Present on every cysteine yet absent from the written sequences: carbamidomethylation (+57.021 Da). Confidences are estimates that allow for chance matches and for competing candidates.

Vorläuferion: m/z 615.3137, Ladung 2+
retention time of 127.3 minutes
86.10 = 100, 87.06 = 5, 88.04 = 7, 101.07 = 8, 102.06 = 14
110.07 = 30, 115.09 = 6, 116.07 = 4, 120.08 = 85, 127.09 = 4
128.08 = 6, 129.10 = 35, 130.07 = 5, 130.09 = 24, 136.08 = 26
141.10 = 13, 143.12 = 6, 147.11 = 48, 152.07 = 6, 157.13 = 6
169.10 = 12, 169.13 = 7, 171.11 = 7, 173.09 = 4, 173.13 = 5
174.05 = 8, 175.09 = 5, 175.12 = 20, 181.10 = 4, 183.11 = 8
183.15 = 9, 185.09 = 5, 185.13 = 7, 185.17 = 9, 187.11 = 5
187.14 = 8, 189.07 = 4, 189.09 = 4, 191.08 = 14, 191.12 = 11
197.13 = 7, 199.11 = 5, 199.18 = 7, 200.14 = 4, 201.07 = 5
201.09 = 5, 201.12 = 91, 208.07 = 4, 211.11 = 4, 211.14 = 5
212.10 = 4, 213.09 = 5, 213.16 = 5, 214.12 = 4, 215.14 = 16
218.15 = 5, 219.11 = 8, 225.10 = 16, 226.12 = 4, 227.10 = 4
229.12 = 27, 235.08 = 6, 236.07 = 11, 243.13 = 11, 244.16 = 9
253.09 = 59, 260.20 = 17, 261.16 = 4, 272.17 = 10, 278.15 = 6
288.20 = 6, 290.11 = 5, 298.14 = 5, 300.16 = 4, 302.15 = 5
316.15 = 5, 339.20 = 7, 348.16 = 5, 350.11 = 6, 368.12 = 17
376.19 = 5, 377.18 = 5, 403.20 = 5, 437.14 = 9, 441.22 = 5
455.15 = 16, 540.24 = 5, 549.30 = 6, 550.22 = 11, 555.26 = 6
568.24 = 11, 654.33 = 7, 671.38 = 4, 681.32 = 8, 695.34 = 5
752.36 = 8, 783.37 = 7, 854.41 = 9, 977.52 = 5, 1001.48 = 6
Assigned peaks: 86.10 is Imm-L/I, 88.04 is a1, 110.07 is Imm-H, 129.10 is y1-H2O, 130.09 is y1-NH3, 147.11 is y1, 225.10 is a2, 235.08 is b2-H2O, 253.09 is b2, 260.20 is y2, 298.14 is int(DSI-H2O), 316.15 is int(DSI), 350.11 is b3-H2O, 368.12 is b3, 403.20 is int(IAW(+31.99)), 437.14 is b4-H2O, 455.15 is b4, 540.24 is a5, 549.30 is y4, 550.22 is b5-H2O, 568.24 is b5, 681.32 is b6, 752.36 is b7, 977.52 is y8
Peptide call: DHDSIIAW(+31.99)LK, 90%
PTMs: dioxidation on W8; Precursor mass error: +3.3 ppm; Share of listed intensity explained: 39%; Cleavages seen: 8 of 9; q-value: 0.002; Source protein: Protein disulfide-isomerase 2 (pdi-2, Q17770); Position in protein: 117-126; Species: Caenorhabditis elegans; Stretches of unproven order: D1-H2

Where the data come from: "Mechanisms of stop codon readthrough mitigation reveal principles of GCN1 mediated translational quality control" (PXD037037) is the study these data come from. Species listed for the study: Caenorhabditis elegans and Homo sapiens. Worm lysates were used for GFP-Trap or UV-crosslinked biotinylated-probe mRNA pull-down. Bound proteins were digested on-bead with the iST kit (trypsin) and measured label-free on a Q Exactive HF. The digestion used trypsin. Acquired on Q Exactive HF with HCD.